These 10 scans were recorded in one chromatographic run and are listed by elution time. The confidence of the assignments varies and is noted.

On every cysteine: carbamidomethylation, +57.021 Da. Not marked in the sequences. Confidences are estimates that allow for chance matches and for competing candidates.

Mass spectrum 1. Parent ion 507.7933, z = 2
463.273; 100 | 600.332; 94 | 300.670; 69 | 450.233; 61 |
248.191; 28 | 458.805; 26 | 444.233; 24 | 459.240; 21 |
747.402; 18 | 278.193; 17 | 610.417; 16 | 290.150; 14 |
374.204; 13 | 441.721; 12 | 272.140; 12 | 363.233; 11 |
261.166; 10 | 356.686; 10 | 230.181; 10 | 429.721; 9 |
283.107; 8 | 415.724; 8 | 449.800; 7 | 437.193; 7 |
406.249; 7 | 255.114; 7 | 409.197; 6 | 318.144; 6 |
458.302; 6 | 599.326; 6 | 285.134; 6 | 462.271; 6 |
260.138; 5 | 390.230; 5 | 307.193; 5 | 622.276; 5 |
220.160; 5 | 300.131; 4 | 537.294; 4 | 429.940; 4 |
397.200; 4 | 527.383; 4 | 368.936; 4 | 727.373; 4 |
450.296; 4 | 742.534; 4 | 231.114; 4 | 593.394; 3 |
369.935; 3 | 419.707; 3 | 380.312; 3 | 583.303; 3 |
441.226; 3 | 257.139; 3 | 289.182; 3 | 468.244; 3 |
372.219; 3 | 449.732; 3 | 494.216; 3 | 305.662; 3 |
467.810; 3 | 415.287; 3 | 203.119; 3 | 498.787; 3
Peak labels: 248.191 = y2 +PK[+4.0251]; 380.312 = y3 +K[+4.0251]; 527.383 = y4 +F; 307.193 = b3 +SSK[+4.0251]; 318.144 = b5++ +T[+79.9663]F; 230.181 = y2-H2O; 610.417 = y5-H3PO4; 742.534 = y6-H3PO4; 415.287 = y7-H3PO4++; 289.182 = b3-H2O; 390.230 = b4-H3PO4; 537.294 = b5-H3PO4; 458.805 = prec-H3PO4++; 498.787 = prec-H2O++
Leading candidate: SSK[+4.0251]T[+79.9663]FK[+4.0251]PK[+4.0251] (0.85) or SS[+79.9663]K[+4.0251]TFK[+4.0251]PK[+4.0251] (0.05)
The peaks do not settle the modification site.

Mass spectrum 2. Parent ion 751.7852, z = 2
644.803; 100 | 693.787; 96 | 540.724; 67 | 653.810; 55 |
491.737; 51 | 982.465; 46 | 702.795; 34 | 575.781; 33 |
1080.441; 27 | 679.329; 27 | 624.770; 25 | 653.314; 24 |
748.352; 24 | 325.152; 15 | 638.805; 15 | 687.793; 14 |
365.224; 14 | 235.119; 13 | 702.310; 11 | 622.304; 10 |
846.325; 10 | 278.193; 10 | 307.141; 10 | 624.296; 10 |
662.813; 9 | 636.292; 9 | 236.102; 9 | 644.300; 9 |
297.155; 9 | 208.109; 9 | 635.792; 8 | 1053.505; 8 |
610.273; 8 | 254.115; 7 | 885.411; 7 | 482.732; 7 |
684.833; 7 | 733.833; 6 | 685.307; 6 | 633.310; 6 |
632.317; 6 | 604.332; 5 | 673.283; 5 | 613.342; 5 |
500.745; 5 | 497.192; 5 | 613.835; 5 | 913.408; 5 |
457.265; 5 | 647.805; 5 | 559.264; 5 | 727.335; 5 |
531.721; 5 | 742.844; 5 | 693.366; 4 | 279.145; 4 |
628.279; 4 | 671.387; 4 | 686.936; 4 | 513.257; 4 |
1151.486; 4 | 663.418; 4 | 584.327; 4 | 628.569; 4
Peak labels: 365.224 = y3 +PSR[+6.0201]; 622.304 = y5 +PC; 679.329 = y6 +G; 846.325 = y7 +S[+79.9663]; 1080.441 = y9 +PH; 540.724 = y9++; 1151.486 = y10 +A; 624.770 = y11++ +P; 748.352 = y7-H3PO4; 885.411 = y8-H3PO4; 982.465 = y9-H3PO4; 491.737 = y9-H3PO4++; 531.721 = y9-H2O++; 1053.505 = y10-H3PO4; 575.781 = y11-H3PO4++; 254.115 = b3-H3PO4; 325.152 = b4-H3PO4; 559.264 = b6-H3PO4; 702.795 = prec-H3PO4++; 235.119 = internal PH
Leading candidate: SS[+79.9663]PAPHS[+79.9663]GPCPSR[+6.0201] (0.90) or S[+79.9663]SPAPHS[+79.9663]GPCPSR[+6.0201] (0.10)
The peaks do not settle the modification site.
Source protein: Proline-rich protein 5 (PRR5, P85299)

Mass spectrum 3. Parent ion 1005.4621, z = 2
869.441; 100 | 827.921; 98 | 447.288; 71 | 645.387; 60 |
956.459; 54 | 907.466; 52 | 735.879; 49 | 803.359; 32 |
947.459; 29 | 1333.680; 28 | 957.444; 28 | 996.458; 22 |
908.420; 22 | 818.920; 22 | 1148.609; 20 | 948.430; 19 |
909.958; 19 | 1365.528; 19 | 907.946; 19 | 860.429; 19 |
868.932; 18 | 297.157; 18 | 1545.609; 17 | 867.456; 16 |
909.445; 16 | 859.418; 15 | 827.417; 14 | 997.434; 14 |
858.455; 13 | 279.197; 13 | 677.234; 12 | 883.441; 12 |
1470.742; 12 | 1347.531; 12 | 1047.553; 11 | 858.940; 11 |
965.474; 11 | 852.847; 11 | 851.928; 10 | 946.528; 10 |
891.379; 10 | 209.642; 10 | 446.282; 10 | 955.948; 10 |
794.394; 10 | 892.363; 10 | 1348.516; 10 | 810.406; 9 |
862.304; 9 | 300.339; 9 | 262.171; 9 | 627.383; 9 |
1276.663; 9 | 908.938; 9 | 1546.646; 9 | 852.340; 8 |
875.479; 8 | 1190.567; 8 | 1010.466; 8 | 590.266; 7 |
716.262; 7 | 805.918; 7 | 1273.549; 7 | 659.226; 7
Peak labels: 279.197 = y2 +QK[+4.0251]; 447.288 = y4 +PA; 645.387 = y6 +PT; 875.479 = y8 +TE; 946.528 = y9 +A; 1047.553 = y10 +T; 1148.609 = y11 +T; 1276.663 = y12 +Q; 1333.680 = y13 +G; 1470.742 = y14 +H; 735.879 = y14++; 827.921 = y16++ +PS; 677.234 = b6; 862.304 = b8 +GQ; 1365.528 = b13; 262.171 = y2-NH3; 627.383 = y6-H2O; 858.455 = y8-NH3; 818.920 = y16-H2O++; 869.441 = y17-H3PO4++; 659.226 = b6-H2O; 1347.531 = b13-H2O; 1348.516 = b13-NH3; 1545.609 = b15-H2O; 956.459 = prec-H3PO4++; 996.458 = prec-H2O++; 297.157 = internal PAQ
Leading candidate: SST[+79.9663]PSHGQTTATEPTPAQK[+4.0251] (0.85) or S[+79.9663]STPSHGQTTATEPTPAQK[+4.0251] (0.05)
The peaks do not settle the modification site.
Source protein: B-cell CLL/lymphoma 9 protein (BCL9, O00512)

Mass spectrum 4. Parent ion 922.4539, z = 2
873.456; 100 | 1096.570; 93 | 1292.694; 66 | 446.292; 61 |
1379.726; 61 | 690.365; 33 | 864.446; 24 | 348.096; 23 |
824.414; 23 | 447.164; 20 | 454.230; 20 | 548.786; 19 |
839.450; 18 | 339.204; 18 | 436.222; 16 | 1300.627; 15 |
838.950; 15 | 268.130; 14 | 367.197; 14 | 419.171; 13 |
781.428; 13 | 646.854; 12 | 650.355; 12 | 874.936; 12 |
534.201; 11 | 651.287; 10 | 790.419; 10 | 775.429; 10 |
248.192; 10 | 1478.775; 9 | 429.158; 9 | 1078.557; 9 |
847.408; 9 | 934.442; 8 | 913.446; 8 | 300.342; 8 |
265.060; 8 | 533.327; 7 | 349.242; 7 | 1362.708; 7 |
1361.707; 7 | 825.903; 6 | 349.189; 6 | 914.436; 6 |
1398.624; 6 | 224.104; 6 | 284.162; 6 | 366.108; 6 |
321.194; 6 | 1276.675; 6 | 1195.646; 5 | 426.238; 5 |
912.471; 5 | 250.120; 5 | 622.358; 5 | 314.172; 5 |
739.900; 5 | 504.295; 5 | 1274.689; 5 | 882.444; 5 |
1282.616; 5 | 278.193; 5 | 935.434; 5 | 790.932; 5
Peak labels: 349.242 = y3 +PTK[+4.0251]; 446.292 = y4 +P; 533.327 = y5 +S; 775.429 = y7 +NQ; 1096.570 = y10 +PSH; 548.786 = y10++; 1195.646 = y11 +V; 1292.694 = y12 +P; 646.854 = y12++; 1379.726 = y13 +S; 690.365 = y13++; 1478.775 = y14 +V; 739.900 = y14++; 790.419 = y15++ +T; 838.950 = y16++ +P; 265.060 = b2 +S[+79.9663]P; 366.108 = b3 +T; 1398.624 = b13; 1078.557 = y10-H2O; 1274.689 = y12-H2O; 1361.707 = y13-H2O; 1362.708 = y13-NH3; 781.428 = y15-H2O++; 268.130 = b3-H3PO4; 348.096 = b3-H2O; 367.197 = b4-H3PO4; 447.164 = b4-H2O; 454.230 = b5-H3PO4; 534.201 = b5-H2O; 650.355 = b7-H3PO4; 1300.627 = b13-H3PO4; 873.456 = prec-H3PO4++; 913.446 = prec-H2O++; 284.162 = internal VSP; 651.287 = internal PSHNQS; 839.450 = y16++ M+1
Leading candidate: S[+79.9663]PTVSPVPSHNQSPPTK[+4.0251] (0.99)
Source protein: Centrosomal protein of 120 kDa (CEP120, Q8N960)

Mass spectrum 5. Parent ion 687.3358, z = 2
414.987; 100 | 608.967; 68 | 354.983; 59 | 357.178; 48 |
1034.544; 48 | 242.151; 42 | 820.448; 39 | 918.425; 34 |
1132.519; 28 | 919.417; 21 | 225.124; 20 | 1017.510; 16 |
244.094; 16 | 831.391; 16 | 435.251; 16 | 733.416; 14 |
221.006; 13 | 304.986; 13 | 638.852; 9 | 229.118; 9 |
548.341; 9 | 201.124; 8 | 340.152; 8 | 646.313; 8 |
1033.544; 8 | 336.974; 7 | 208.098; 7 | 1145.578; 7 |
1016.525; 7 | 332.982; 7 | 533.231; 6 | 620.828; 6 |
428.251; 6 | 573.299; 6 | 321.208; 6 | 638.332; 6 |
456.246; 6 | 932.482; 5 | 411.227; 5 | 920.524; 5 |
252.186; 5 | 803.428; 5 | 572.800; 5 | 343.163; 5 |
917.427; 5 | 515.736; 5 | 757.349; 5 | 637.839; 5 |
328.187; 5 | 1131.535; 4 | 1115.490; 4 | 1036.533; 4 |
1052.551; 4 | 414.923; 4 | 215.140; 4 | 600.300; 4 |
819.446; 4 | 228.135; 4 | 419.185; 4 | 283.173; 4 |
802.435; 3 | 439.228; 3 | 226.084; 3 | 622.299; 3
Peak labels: 252.186 = y2 +TK[+4.0251]; 419.185 = y3 +S[+79.9663]; 533.231 = y4 +N; 646.313 = y5 +L; 831.391 = y7 +GQ; 918.425 = y8 +S; 1132.519 = y10 +DV; 242.151 = b2 +LQ; 357.178 = b3 +D; 456.246 = b4 +V; 600.300 = b6 +SG; 321.208 = y3-H3PO4; 435.251 = y4-H3PO4; 548.341 = y5-H3PO4; 757.349 = y6-NH3; 733.416 = y7-H3PO4; 820.448 = y8-H3PO4; 1034.544 = y10-H3PO4; 1115.490 = y10-NH3; 225.124 = b2-NH3; 340.152 = b3-NH3; 428.251 = a4; 228.135 = internal LN; 244.094 = internal QD; 343.163 = internal QDV
Leading candidate: LQDVSGQLNS[+79.9663]TK[+4.0251] (0.90) or LQDVSGQLNST[+79.9663]K[+4.0251] (0.05)
The peaks do not settle the modification site.
Source protein: Bromodomain-containing protein 2 (BRD2, P25440)

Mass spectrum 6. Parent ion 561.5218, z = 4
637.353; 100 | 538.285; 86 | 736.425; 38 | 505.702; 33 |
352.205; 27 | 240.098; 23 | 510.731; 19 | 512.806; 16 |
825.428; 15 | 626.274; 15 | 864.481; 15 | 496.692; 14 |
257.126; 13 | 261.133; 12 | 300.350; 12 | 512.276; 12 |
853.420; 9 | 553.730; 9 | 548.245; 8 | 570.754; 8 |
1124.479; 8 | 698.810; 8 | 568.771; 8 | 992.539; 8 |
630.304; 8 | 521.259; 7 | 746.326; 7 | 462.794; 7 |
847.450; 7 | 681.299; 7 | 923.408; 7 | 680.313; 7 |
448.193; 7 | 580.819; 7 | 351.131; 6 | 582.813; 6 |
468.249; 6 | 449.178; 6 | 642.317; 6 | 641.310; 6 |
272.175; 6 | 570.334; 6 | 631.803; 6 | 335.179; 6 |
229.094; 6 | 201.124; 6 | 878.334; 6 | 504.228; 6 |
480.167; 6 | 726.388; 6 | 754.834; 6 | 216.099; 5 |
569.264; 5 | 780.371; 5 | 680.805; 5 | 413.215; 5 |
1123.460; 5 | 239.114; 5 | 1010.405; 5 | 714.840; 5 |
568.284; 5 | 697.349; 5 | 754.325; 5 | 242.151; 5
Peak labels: 352.205 = y3 +GNR[+6.0201]; 538.285 = y4 +W; 637.353 = y5 +V; 736.425 = y6 +V; 864.481 = y7 +Q; 992.539 = y8 +Q; 1010.405 = b8; 505.702 = b8++; 1123.460 = b9 +L; 626.274 = b10++ +Q; 754.325 = b12++ +QQ; 569.264 = b14+++ +VV; 335.179 = y3-NH3; 521.259 = y4-NH3; 261.133 = y4-NH3++; 847.450 = y7-NH3; 568.284 = b5-H3PO4; 878.334 = b7-H2O; 496.692 = b8-H2O++; 553.730 = b9-NH3++; 641.310 = b11-H3PO4++; 681.299 = b11-H2O++; 216.099 = internal TN; 242.151 = internal LQ; 257.126 = internal QQ
Leading candidate: HK[+4.0251]S[+79.9663]DNETNLQQQVVWGNR[+6.0201] (0.75) or HK[+4.0251]SDNET[+79.9663]NLQQQVVWGNR[+6.0201] (0.20)
The peaks do not settle the modification site.
Source protein: C-myc promoter-binding protein (DENND4A, Q7Z401)

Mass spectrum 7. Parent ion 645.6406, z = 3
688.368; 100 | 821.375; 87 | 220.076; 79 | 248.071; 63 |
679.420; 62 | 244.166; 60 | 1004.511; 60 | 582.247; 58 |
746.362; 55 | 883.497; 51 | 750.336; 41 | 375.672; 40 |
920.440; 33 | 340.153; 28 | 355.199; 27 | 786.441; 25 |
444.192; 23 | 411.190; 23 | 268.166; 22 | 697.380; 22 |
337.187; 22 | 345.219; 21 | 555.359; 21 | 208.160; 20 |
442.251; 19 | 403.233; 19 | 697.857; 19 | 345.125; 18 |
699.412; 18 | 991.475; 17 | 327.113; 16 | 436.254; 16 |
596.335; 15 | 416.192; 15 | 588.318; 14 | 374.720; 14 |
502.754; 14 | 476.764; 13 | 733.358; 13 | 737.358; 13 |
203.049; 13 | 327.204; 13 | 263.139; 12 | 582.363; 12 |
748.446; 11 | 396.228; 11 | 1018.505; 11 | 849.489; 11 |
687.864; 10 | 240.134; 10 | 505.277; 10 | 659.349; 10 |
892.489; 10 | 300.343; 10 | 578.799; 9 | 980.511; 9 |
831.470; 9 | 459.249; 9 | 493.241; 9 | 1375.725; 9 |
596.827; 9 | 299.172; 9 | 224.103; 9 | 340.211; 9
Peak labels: 208.160 = y2 +GK[+4.0251]; 345.219 = y3 +H; 555.359 = y5 +PL; 699.412 = y7 +GS; 786.441 = y8 +S; 883.497 = y9 +P; 442.251 = y9++; 746.362 = y15++; 248.071 = b2 +CS; 345.125 = b3 +P; 444.192 = b4 +V; 476.764 = y10-H3PO4++; 697.380 = y15-H3PO4++; 737.358 = y15-H2O++; 327.113 = b3-H2O; 220.076 = a2; 268.166 = internal PGL; 355.199 = internal PGLS
Leading candidate: CSPVPGLSSS[+79.9663]PSGSPLHGK[+4.0251] (0.90) or CSPVPGLS[+79.9663]SSPSGSPLHGK[+4.0251] (0.05)
The peaks do not settle the modification site.
Source protein: BCAS3 microtubule associated cell migration factor (BCAS3, Q9H6U6)

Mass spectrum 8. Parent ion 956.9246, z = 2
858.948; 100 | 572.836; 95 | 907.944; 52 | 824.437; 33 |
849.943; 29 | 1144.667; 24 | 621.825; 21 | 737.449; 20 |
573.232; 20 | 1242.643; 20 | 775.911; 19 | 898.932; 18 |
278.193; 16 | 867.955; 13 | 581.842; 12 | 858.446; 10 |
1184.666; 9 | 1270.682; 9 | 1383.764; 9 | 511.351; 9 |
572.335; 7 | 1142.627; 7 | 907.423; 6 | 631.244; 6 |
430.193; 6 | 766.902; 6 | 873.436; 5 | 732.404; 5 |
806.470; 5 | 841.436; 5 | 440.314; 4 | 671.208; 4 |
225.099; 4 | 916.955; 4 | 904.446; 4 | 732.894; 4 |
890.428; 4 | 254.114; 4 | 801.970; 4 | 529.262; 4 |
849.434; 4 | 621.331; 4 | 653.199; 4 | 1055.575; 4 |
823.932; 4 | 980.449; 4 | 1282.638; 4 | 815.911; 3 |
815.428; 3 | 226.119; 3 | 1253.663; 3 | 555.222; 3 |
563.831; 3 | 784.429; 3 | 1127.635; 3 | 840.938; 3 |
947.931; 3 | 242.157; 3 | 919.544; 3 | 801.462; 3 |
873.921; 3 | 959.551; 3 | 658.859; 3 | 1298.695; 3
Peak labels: 278.193 = y2 +PR[+6.0201]; 440.314 = y3 +R[+6.0201]; 511.351 = y4 +A; 737.449 = y6 +PE; 904.446 = y7 +S[+79.9663]; 1242.643 = y10 +PQL; 621.825 = y10++; 671.208 = b6; 806.470 = y7-H3PO4; 1144.667 = y10-H3PO4; 572.836 = y10-H3PO4++; 658.859 = y12-H3PO4++; 775.911 = y14-H3PO4++; 824.437 = y15-H3PO4++; 254.114 = b3-H3PO4; 573.232 = b6-H3PO4; 653.199 = b6-H2O; 907.944 = prec-H3PO4++; 226.119 = internal PQ
Leading candidate: S[+79.9663]PSFGDPQLS[+79.9663]PEAR[+6.0201]PR[+6.0201] (0.99)
Source protein: Isoform 2 of Supervillin (SVIL, O95425-2)

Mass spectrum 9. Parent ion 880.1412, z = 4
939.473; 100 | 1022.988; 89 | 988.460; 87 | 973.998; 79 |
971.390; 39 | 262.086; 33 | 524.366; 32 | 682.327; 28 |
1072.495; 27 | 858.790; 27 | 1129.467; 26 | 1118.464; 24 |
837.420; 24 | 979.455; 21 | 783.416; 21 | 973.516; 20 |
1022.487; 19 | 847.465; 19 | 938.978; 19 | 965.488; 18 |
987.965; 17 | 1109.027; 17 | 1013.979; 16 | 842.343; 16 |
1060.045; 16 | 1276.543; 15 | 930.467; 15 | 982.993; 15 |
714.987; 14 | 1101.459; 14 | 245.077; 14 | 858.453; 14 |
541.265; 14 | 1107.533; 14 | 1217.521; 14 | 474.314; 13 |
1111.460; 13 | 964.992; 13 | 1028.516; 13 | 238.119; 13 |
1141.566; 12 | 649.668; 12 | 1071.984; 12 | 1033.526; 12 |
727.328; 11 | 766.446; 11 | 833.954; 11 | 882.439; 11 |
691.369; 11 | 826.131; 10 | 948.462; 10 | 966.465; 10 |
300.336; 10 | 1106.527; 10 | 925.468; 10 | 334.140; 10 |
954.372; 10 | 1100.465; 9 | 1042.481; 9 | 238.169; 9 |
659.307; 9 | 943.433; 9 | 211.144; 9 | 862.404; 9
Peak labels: 238.169 = y2 +SK[+4.0251]; 524.366 = y5 +PGK[+4.0251]; 691.369 = y6 +S[+79.9663]; 939.473 = y8 +TF; 882.439 = y15++; 1071.984 = y18++ +PS[+79.9663]D; 714.987 = y18+++; 1129.467 = b11; 1276.543 = b12 +F; 1022.988 = y18-H3PO4++; 238.119 = b3-H2O; 1111.460 = b11-H2O; 541.265 = internal PITND; 1072.495 = y18++ M+1
Leading candidate: ASPITNDGEDEFVPS[+79.9663]DGLDK[+4.0251]DEYTFS[+79.9663]PGK[+4.0251]SK[+4.0251] (0.70) or ASPITNDGEDEFVPSDGLDK[+4.0251]DEY[+79.9663]TFS[+79.9663]PGK[+4.0251]SK[+4.0251] (0.10)
The peaks do not settle the modification site.

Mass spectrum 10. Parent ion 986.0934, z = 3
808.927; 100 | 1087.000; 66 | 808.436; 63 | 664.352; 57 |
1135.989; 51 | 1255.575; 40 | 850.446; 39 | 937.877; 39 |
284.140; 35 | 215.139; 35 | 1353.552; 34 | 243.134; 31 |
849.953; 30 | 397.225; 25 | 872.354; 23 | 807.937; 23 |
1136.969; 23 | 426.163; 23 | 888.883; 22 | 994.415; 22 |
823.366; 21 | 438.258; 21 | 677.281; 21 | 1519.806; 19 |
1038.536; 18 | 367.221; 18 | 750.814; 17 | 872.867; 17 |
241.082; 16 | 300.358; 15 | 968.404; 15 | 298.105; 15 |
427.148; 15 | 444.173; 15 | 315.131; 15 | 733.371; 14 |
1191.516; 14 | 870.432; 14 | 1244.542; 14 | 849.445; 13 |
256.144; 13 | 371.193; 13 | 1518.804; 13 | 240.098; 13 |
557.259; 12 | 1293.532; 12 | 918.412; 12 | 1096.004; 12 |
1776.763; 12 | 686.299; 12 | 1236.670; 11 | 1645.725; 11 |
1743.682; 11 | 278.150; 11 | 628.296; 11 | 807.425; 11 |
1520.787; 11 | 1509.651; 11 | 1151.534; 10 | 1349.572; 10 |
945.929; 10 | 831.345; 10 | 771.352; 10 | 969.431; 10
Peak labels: 367.221 = y2 +WR[+6.0201]; 438.258 = y3 +A; 664.352 = y5 +PE; 831.345 = y6 +S[+79.9663]; 968.404 = y7 +H; 1353.552 = y10 +PCQ; 677.281 = y10++; 750.814 = y11++ +F; 1743.682 = y14 +GGE; 872.354 = y14++; 937.877 = y15++ +M; 994.415 = y16++ +I; 1135.989 = y18++ +PW; 1293.532 = y21++ +GEE; 243.134 = b2 +LE; 371.193 = b3 +Q; 557.259 = b5 +GE; 686.299 = b6 +E; 969.431 = b8 +PW; 733.371 = y6-H3PO4; 870.432 = y7-H3PO4; 1255.575 = y10-H3PO4; 628.296 = y10-H3PO4++; 1645.725 = y14-H3PO4; 823.366 = y14-H3PO4++; 1776.763 = y15-H3PO4; 888.883 = y15-H3PO4++; 1087.000 = y18-H3PO4++; 1151.534 = y19-H3PO4++; 1191.516 = y19-H2O++; 1244.542 = y21-H3PO4++; 215.139 = a2; 256.144 = internal PW-CO; 284.140 = internal PW; 315.131 = internal EQG; 397.225 = internal PWI; 444.173 = internal EQGE
Leading candidate: LEQGEEPWIMGGEFPCQHS[+79.9663]PEAWR[+6.0201] (0.99)
Source protein: RB-associated KRAB zinc finger protein (RBAK, Q9NYW8)

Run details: Organism(s): Homo sapiens. The sample: strain: Jurkat (CD22BBz CAR clone) co-incubated with NALM6; material: cells; time: 15 min co-incubation; extract: phosphopeptides (TiO2 and Fe-NTA enrichment); fraction: high pH fraction 11. Digested with trypsin. Mass spectrometer Q Exactive HF-X, fragmentation HCD.